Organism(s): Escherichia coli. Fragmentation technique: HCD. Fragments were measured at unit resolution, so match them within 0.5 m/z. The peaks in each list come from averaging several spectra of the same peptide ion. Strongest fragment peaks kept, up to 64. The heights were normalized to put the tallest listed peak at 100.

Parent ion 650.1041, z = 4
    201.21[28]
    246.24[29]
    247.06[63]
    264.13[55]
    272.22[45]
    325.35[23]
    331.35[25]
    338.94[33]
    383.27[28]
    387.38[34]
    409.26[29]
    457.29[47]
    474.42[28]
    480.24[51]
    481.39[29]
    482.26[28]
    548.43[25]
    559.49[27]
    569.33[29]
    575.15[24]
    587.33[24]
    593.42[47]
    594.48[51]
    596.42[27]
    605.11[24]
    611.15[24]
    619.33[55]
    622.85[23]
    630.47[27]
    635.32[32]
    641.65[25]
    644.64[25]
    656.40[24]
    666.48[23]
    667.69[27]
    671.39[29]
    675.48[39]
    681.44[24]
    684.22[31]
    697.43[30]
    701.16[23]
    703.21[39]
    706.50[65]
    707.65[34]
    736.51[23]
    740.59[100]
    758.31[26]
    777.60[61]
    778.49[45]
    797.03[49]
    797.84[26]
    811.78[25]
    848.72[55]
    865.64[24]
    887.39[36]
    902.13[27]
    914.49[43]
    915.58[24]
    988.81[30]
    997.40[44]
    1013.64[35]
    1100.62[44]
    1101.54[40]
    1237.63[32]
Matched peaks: y2 at 272.22, y3 at 409.26, y4 at 480.24, y5 at 593.42, y6 at 706.50, y7 at 777.60, y8 at 914.49, y9 at 1013.64, y10 at 1100.62, y11 at 1237.63, y11^2 at 619.33, y12^2 at 684.22, y13^2 at 740.59, y14^2 at 797.03, y18^2 at 997.40, b5-18 at 587.33, b16-18^2 at 902.13, a2 at 264.13, y6 iso1 at 707.65, y8 iso1 at 915.58
Leading candidate: QYLSIGNQTILEHSVHALLAHPR, probability 99%
PTMs: none
Monoisotopic mass: 2596.3874 Da
Bond coverage: 14 of 22
Species: Escherichia coli
Residues the ladder does not order: Q1-I5, G6-T9, P22-R23